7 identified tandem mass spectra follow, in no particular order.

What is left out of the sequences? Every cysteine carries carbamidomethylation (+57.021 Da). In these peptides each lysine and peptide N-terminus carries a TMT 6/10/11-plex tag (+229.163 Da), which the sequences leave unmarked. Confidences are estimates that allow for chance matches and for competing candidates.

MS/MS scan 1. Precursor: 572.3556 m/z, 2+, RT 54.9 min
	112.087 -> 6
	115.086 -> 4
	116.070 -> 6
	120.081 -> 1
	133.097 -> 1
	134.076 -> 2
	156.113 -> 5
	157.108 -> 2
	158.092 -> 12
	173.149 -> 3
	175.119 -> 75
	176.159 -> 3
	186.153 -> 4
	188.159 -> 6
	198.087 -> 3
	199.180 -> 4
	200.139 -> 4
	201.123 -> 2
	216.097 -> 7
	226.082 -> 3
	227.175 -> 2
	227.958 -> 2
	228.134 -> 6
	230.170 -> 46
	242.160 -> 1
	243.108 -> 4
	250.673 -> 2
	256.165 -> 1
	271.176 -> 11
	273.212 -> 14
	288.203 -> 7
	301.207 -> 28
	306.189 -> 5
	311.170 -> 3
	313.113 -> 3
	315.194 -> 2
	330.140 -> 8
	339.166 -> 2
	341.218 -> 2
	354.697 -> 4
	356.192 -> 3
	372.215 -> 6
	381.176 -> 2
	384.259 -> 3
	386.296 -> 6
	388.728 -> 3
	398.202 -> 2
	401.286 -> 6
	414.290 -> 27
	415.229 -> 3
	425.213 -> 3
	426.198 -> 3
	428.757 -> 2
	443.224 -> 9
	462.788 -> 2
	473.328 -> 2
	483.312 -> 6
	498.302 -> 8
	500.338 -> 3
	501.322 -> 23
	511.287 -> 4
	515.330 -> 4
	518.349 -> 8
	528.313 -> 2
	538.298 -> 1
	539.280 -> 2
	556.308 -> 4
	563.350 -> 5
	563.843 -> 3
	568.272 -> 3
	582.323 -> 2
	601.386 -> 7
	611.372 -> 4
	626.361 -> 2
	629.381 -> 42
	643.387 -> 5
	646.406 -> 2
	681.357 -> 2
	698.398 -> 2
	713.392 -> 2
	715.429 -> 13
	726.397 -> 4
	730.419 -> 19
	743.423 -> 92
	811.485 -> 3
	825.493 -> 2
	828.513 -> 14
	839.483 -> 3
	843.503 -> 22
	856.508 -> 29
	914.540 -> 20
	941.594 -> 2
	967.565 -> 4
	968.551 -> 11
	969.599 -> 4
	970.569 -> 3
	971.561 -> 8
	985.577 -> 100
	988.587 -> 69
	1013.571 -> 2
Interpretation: ALSQNLIR
Est. probability: 99%
Alternative assignments: none found
Peak annotations: 112.087 is imm. R-NH3, 157.108 is y1-H2O, 158.092 is y1-NH3, 175.119 is y1, 198.087 is internal SQ-H2O, 199.180 is internal LI-CO, 200.139 is internal NL-CO, 201.123 is internal LS, 216.097 is internal SQ, 227.175 is internal LI, 228.134 is internal NL, 230.170 is cleaved tag, 243.108 is internal QN, 271.176 is y2-NH3, 273.212 is a1, 288.203 is y2, 301.207 is b1, 330.140 is internal SQN, 341.218 is internal NLI, 356.192 is internal QNL, 384.259 is y3-NH3, 386.296 is a2, 401.286 is y3, 414.290 is b2, 443.224 is internal LSQN, 473.328 is a3, 483.312 is b3-H2O, 498.302 is y4-NH3, 501.322 is b3, 515.330 is y4, 563.350 is precursor-H2O 2+, 563.843 is precursor-NH3 2+, 601.386 is a4, 611.372 is b4-H2O, 626.361 is y5-NH3, 629.381 is b4, 643.387 is y5, 713.392 is y6-NH3, 715.429 is a5, 726.397 is b5-NH3, 730.419 is y6, 743.423 is b5, 825.493 is y7-H2O, 828.513 is a6, 839.483 is b6-NH3, 843.503 is y7, 856.508 is b6, 941.594 is a7, 969.599 is b7

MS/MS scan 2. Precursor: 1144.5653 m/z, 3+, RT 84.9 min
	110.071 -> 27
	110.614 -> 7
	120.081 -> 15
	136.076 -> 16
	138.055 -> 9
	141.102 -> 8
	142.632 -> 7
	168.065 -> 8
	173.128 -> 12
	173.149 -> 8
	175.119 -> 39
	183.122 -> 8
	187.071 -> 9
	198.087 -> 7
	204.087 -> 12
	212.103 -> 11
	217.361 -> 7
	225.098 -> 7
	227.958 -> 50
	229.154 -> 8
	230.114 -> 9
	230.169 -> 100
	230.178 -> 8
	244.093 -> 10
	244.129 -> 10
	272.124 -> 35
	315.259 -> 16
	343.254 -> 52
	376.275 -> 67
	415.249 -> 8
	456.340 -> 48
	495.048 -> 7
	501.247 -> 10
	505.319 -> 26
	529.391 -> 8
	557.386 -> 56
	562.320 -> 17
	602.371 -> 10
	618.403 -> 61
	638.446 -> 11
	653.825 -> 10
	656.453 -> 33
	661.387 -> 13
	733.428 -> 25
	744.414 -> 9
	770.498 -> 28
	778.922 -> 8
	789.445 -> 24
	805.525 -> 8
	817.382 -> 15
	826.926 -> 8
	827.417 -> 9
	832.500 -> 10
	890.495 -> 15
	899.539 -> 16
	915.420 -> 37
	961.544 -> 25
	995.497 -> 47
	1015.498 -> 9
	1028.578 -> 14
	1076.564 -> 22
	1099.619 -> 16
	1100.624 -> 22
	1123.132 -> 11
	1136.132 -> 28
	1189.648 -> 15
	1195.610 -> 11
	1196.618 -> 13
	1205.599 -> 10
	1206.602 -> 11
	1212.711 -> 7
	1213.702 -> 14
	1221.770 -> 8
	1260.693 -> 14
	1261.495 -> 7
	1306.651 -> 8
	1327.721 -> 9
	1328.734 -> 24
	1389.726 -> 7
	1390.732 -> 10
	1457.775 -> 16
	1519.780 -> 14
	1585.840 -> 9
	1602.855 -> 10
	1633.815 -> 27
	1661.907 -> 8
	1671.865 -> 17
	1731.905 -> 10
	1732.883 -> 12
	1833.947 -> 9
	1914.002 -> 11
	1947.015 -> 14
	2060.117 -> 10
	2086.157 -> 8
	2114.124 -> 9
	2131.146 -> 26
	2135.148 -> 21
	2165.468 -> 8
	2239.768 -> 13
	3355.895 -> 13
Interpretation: ANFVQTGEETLDSIDATSQSLPASSNIGGHR
Est. probability: 90%
Alternative assignments: none found
Peak annotations: 110.071 is imm. H, 120.081 is imm. F, 175.119 is y1, 230.169 is cleaved tag, 415.249 is b2, 562.320 is b3, 653.825 is y13-NH3 2+, 661.387 is b4, 789.445 is b5, 827.417 is y8, 890.495 is b6, 995.497 is y10, 1076.564 is b8, 1195.610 is y12, 1196.618 is y12 M+1, 1205.599 is b9, 1206.602 is b9 M+1, 1306.651 is b10

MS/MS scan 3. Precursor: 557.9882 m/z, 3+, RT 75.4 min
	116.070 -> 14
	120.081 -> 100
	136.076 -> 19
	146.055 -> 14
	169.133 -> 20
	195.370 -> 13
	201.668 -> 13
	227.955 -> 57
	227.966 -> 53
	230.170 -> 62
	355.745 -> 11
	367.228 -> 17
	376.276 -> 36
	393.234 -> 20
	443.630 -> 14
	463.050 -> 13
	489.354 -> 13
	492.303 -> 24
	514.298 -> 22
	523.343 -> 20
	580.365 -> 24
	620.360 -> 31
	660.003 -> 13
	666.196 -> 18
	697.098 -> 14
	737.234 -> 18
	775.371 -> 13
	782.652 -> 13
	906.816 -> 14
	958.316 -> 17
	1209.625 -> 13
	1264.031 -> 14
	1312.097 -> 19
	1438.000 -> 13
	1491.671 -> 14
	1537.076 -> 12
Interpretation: YVQPVFEGFK
Est. probability: 99%
Alternative assignments: none found
Peak annotations: 120.081 is imm. F, 136.076 is imm. Y, 230.170 is cleaved tag, 376.276 is y1, 393.234 is b1, 492.303 is b2, 523.343 is y2, 580.365 is y3, 620.360 is b3

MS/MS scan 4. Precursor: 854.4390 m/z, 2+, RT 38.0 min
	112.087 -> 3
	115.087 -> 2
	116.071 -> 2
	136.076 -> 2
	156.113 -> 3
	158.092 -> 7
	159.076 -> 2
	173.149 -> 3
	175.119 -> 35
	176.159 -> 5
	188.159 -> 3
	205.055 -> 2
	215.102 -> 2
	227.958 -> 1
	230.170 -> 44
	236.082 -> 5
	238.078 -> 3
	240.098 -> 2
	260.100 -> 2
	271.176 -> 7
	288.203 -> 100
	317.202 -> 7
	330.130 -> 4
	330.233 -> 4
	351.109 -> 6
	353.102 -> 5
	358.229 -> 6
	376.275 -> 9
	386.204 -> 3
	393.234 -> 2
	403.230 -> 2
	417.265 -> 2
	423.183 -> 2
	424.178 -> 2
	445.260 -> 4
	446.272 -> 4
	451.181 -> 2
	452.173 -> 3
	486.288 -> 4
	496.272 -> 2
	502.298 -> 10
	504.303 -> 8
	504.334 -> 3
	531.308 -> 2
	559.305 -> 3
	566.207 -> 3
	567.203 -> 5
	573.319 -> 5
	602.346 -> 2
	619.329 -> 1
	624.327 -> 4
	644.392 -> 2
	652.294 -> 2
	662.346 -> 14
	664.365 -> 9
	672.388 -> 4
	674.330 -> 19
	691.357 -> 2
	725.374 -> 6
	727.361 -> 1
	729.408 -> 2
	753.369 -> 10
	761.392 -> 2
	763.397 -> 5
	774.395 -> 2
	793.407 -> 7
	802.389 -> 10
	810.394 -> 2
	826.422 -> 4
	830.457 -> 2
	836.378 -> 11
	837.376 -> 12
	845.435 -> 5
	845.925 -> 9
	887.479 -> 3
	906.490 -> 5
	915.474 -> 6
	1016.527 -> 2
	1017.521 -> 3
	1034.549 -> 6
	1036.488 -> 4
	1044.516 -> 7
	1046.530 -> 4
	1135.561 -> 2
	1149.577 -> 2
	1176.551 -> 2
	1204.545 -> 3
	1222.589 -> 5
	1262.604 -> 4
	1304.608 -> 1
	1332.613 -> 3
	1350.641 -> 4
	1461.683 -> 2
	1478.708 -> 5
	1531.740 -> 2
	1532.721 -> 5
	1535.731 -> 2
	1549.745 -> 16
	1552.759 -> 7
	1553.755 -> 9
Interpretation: QQSVGTTDSEIASR
Est. probability: 98%
Alternative assignments: none found
Peak annotations: 112.087 is imm. R-NH3, 158.092 is y1-NH3, 175.119 is y1, 230.170 is cleaved tag, 330.233 is a1, 358.229 is b1, 446.272 is y4, 486.288 is b2, 573.319 is b3, 644.392 is a4, 662.346 is y6, 672.388 is b4, 729.408 is b5, 830.457 is b6, 845.435 is precursor-H2O 2+, 845.925 is precursor-NH3 2+, 1036.488 is y10, 1046.530 is b8, 1135.561 is y11, 1222.589 is y12, 1262.604 is b10, 1350.641 is y13
Probable co-eluting peptide: SQNDQLECQK (2+, m/z 854.44): 376.275 is y1, 445.260 is b2, 504.334 is y2, 559.305 is b3, 664.365 is y3, 674.330 is b4, 793.407 is y4, 802.389 is b5, 906.490 is y5, 915.474 is b6, 1034.549 is y6, 1044.516 is b7, 1149.577 is y7, 1204.545 is b8

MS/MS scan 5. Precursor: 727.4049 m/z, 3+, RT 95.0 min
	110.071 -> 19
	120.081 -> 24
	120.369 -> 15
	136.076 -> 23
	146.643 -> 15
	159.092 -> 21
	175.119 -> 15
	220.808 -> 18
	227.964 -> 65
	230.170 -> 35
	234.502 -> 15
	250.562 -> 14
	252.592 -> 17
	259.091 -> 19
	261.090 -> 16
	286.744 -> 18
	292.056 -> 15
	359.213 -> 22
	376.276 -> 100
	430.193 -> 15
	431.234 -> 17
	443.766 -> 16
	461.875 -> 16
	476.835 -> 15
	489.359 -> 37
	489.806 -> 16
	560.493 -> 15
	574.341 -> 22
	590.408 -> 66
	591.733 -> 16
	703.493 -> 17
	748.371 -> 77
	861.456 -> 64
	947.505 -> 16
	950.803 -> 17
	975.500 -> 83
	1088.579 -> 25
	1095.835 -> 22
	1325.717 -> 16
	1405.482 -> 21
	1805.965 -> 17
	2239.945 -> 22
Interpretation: EPYEINLMEELTLK
Est. probability: 99%
Alternative assignments: none found
Peak annotations: 136.076 is imm. Y, 230.170 is cleaved tag, 259.091 is internal EE, 261.090 is internal ME, 359.213 is b1, 376.276 is y1, 489.359 is y2, 590.408 is y3, 703.493 is y4, 748.371 is b4, 861.456 is b5, 947.505 is a6, 975.500 is b6, 1088.579 is b7

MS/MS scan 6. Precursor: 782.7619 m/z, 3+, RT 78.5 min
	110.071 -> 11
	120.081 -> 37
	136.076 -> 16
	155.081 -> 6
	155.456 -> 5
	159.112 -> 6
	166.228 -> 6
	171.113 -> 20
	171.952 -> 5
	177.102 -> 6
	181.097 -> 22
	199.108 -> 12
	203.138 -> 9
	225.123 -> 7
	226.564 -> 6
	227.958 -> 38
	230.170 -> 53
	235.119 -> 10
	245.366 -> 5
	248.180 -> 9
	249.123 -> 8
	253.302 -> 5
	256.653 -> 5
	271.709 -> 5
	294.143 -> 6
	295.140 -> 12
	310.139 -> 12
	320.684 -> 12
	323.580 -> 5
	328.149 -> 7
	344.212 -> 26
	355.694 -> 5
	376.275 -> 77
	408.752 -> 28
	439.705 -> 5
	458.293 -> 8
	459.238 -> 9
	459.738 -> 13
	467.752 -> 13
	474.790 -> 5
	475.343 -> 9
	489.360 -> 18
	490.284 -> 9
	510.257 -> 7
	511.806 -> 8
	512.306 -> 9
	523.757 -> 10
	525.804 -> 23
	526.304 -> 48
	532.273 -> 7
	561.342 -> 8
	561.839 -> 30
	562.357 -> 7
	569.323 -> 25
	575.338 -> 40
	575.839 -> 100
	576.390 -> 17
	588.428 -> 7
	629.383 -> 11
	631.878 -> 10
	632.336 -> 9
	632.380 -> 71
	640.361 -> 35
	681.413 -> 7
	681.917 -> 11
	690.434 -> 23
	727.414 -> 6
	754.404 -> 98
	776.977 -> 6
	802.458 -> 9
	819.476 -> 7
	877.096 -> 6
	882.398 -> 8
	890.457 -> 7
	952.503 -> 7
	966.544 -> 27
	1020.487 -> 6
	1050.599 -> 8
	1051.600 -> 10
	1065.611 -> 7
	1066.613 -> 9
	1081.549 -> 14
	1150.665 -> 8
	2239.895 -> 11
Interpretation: NPQANPTELSVFENSLK
Est. probability: 99%
Alternative assignments: none found
Peak annotations: 120.081 is imm. F, 230.170 is cleaved tag, 310.139 is internal PTE-H2O, 328.149 is internal PTE, 344.212 is b1, 376.275 is y1, 489.360 is y2, 569.323 is b3, 576.390 is y3, 640.361 is b4, 690.434 is y4, 754.404 is b5, 819.476 is y5, 952.503 is b7, 966.544 is y6, 1065.611 is y7, 1066.613 is y7 M+1, 1081.549 is b8

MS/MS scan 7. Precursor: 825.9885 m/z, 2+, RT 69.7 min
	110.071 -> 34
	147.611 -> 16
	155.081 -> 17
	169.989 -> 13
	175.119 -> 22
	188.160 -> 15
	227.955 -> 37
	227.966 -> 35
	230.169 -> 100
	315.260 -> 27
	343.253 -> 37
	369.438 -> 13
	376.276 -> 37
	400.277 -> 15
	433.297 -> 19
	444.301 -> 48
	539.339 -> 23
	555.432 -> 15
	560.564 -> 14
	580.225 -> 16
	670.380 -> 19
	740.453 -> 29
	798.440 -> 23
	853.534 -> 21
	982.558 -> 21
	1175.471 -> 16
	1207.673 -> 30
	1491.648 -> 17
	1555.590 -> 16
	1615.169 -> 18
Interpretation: LTPQAIQMYK
Est. probability: 99%
Alternative assignments: none found
Peak annotations: 230.169 is cleaved tag, 315.260 is a1, 343.253 is b1, 376.276 is y1, 444.301 is b2, 539.339 is y2, 670.380 is y3, 740.453 is b5, 798.440 is y4, 853.534 is b6, 982.558 is y6, 1207.673 is y8

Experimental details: Source organism: Drosophila melanogaster. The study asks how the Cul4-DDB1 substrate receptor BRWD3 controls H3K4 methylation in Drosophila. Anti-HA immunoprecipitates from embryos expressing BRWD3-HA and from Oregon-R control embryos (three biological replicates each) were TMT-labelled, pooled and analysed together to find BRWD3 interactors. Sample details: material: embryos; time: 18-24 h after egg laying; extract: anti-HA immunoprecipitation; mixed conditions: BRWD3-HA IP and Oregon-R control IP, 3 replicates each. Proteins were subjected to digestion with trypsin. For these measurements the instrument was Orbitrap Fusion and fragmentation was done by HCD.